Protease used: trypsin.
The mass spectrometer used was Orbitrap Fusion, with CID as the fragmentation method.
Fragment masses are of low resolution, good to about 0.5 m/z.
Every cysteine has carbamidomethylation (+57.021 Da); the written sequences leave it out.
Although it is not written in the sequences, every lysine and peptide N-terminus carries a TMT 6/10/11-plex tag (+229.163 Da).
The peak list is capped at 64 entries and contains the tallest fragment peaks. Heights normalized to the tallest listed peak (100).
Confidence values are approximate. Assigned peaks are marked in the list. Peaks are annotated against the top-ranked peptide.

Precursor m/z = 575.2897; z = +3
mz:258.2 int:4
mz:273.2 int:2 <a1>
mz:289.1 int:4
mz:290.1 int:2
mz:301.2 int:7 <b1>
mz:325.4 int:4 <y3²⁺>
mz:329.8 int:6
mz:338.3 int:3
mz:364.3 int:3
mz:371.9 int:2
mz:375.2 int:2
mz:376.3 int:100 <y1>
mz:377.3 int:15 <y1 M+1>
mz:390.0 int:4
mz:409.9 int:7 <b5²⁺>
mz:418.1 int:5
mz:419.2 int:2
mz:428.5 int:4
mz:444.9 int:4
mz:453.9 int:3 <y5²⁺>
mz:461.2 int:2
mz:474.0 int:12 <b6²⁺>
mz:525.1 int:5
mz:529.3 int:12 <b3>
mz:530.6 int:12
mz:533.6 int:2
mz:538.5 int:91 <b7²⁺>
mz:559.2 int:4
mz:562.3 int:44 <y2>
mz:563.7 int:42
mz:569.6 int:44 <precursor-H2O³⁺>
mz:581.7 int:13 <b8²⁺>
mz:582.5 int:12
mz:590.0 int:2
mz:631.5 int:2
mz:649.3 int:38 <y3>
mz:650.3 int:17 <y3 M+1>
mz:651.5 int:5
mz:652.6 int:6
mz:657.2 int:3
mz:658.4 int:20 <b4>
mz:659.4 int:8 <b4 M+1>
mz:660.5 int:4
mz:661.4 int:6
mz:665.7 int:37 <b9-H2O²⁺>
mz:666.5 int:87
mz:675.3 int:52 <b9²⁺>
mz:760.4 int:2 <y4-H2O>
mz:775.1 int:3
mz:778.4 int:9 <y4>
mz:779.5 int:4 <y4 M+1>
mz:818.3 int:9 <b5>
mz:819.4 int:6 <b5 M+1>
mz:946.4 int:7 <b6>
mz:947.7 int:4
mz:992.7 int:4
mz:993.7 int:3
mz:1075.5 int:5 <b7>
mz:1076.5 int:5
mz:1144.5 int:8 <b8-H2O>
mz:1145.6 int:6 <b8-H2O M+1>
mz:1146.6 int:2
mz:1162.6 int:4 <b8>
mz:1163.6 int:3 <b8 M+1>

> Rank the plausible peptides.
* APMECQESWK	0.99